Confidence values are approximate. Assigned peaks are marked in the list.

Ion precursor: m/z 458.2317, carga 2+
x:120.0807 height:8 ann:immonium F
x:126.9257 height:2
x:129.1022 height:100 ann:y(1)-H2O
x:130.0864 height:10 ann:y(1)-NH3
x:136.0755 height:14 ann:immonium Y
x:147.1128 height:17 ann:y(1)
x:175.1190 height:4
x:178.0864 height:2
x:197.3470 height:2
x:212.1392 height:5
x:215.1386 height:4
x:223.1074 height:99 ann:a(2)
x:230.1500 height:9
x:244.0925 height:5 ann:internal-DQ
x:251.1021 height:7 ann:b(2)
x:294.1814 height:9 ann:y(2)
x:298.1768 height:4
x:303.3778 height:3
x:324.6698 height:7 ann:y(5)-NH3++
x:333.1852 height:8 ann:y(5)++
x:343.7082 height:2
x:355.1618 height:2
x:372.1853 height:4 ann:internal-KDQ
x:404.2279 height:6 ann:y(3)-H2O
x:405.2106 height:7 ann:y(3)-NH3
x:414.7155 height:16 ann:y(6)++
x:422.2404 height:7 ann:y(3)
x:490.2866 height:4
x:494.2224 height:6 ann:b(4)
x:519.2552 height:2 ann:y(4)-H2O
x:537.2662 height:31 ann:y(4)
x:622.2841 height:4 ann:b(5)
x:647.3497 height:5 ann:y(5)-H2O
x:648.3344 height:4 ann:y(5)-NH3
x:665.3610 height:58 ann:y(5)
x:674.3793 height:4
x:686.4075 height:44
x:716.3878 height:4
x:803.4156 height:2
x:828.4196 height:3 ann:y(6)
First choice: SYKDQFK (confidence 0.99)
Modified residues: none; Chemical formula: C42H62N10O13; Calculated monoisotopic mass: 914.4498 Da; Matched intensity: 82%; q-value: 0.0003; Precursor neutral mass: 914.449 Da

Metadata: Peptides were produced with trypsin as the protease. Precursor fragmentation: HCD.